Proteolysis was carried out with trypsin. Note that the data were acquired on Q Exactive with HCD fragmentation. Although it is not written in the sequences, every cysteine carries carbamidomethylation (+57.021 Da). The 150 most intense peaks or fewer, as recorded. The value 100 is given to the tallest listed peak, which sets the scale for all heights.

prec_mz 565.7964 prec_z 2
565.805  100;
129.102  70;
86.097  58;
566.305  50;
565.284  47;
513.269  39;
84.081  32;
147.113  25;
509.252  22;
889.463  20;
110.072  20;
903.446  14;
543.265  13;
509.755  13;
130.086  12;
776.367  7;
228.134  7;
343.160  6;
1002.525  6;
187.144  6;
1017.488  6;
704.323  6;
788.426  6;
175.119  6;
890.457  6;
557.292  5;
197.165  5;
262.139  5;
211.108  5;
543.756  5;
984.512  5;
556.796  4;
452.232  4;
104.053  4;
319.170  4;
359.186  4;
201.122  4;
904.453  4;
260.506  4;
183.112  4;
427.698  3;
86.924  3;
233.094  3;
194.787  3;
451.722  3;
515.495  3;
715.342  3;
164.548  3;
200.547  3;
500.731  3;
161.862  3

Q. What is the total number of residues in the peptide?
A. 10 residues long.

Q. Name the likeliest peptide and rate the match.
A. INDFKPGPDK (prob. 0.99)

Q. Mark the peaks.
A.
147.11 y1 +K
262.14 y2 +D
359.19 y3 +P
513.27 y5 +PG
788.43 y7 +FK
903.45 y8 +D
452.23 y8++
1017.49 y9 +N
509.25 y9++
228.13 b2 +IN
343.16 b3 +D
129.10 y1-H2O
130.09 y1-NH3
211.11 b2-NH3
556.80 prec-H2O++
84.08 immonium K-NH3
86.10 immonium L/I
509.76 y9++ 13C
557.29 prec-H2O++ 13C
904.45 y8 13C

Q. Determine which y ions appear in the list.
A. y1, y2, y3, y5, y7, y8 and y9.

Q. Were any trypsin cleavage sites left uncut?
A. No missed cleavages.

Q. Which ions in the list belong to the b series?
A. b2 and b3.

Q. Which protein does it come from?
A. Glucosamine-6-phosphate isomerase (PSYICH_LOCUS4717, A0A9P0CQ95), residues 24 to 33.